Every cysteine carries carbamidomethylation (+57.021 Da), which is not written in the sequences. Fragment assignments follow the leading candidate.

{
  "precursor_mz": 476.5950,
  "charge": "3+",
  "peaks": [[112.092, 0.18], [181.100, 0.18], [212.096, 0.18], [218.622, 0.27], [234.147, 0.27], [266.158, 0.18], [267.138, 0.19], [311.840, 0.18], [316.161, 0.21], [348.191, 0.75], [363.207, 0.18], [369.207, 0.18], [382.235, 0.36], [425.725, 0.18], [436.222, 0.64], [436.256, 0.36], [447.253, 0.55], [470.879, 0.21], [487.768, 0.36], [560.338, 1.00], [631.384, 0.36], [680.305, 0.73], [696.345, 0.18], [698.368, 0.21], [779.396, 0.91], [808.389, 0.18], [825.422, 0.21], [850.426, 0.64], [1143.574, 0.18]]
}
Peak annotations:
218.622  b4-18^2+
234.147  y2
348.191  y4
436.222  b4-18
447.253  y5
487.768  y10^2+
560.338  y6
631.384  y7
680.305  b6-18
779.396  b7-18
850.426  b8-18
Best hit: EPARPM[+15.9949]VAIVGGSK
Confidence in the match: 90%
Other possibilities: none
Molecular formula: C61H106N18O19S; Calculated mass: 1426.7602 Da; Mass error: +2.1 ppm; Matched intensity: 63%; Bond coverage: 6 of 13; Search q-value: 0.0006; Source protein: Phosphoglycerate kinase (pgk, Q8XD03); Location: 180-193; Organism: Escherichia coli; Order not fixed by the main ion series: E1-R4, P5-V7, S13-K14

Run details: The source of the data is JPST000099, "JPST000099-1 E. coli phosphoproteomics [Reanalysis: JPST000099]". The biological material was derived from Escherichia coli. Sample details: extract: phosphopeptide enrichment. Digest: trypsin. Mass spectrometer: TripleTOF 5600.